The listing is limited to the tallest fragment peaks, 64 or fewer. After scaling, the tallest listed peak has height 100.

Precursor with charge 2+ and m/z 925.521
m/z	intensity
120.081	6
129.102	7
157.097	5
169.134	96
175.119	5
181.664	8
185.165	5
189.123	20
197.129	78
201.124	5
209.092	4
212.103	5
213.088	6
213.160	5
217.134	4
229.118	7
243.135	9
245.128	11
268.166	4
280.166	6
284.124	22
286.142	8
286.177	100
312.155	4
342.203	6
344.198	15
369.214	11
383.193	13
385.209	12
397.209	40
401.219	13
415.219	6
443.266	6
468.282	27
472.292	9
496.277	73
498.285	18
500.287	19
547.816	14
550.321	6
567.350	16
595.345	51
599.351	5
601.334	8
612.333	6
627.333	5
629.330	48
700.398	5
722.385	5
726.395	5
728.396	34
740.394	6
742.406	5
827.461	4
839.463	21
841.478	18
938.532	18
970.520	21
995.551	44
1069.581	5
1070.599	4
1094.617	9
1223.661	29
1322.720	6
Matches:
  VPDALVPFVGVEVLEPVA, very strong, 99%
Matched intensity: 80%
Backbone bonds with an ion: 14 of 17
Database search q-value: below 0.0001
From protein: Serine--tRNA ligase (serS, P9WFT7)
Species: Mycobacterium tuberculosis
Order not shown by the fragments: V1-P2, P7-F8, V17-A18
Assigned peaks: 286.177 y3, 169.134 a2, 197.129 b2, 496.277 b5, 595.345 b6, 629.330 int(PFVGVE), 995.551 b10, 397.209 y4-H2O, 1223.661 b12, 468.282 a5, 284.124 int(PDA), 839.463 b8, 189.123 y2, 500.287 int(PFVGV), 938.532 b9, 567.350 a6, 344.198 int(VPF), 401.219 int(PFVG), 383.193 b4, 385.209 int(VGVE), 245.128 int(PF), 243.135 int(LE), 1094.617 b11, 286.142 int(GVE), 229.118 int(VE), 129.102 int(VG-CO), 443.266 int(VPFV), 1322.720 b13, 415.219 y4, 120.081 immonium F, 342.203 int(EVL), 213.088 int(PD), 213.160 int(LV), 185.165 int(LV-CO), 201.124 int(VE-CO), 157.097 int(VG), 217.134 int(PF-CO), 268.166 y3-H2O, 312.155 b3

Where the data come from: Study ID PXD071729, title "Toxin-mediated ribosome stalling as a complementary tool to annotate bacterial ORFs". Source species: Mycobacterium tuberculosis H37Rv. The study uses induction of the ribosome-stalling toxin VapC4 in Mycobacterium tuberculosis to find newly synthesized proteins and help annotate open reading frames. A vapC4 expression plasmid was induced (or not) with anhydrotetracycline in a parental strain and a vapBC4 deletion strain, and nascent proteins were labelled and enriched. Proteins were subjected to digestion with trypsin. Acquisition was done on Orbitrap Eclipse.